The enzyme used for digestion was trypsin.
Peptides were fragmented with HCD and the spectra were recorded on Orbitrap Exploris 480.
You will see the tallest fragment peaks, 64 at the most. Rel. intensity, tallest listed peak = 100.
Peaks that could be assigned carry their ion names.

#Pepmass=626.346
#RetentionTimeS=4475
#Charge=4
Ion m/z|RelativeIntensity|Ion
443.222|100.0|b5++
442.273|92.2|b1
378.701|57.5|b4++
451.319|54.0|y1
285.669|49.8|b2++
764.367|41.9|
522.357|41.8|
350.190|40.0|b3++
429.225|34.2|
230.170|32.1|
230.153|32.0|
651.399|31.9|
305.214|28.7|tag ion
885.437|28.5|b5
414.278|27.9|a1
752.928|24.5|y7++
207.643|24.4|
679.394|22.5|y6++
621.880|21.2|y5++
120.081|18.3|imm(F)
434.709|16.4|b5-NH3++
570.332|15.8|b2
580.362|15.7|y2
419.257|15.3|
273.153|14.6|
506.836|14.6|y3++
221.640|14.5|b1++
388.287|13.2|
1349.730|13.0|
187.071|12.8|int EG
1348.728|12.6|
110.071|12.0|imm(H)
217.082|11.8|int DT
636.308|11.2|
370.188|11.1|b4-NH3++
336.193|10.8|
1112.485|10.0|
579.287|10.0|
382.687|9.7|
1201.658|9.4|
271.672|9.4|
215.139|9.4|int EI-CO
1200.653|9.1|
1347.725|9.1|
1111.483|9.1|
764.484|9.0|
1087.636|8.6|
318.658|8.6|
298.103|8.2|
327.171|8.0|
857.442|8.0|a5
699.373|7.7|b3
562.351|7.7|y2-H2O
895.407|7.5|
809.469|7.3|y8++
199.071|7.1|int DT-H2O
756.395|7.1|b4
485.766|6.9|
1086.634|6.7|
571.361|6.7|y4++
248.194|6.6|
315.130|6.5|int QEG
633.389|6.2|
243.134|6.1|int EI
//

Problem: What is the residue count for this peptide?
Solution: 13 residues.

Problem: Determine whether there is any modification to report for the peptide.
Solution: The answer is yes: a TMTpro tag on the N-terminus, a TMTpro tag on K11 and a TMTpro tag on K13.

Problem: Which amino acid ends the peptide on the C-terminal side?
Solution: K, that is, lysine.

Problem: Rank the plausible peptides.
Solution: (tmtpro)-HQEGEIFDTEK(tmtpro)EK(tmtpro) - 0.99

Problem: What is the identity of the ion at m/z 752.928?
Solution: That peak, m/z 752.928, is y7++: the last 7 residues (FDTEKEK), charge 2+.

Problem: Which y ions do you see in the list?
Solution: y1, y2, y3, y4, y5, y6, y7 and y8.

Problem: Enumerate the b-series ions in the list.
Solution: b1, b2, b3, b4 and b5.

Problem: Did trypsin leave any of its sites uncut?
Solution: The missed-cleavage count is 1, with no cut after K11.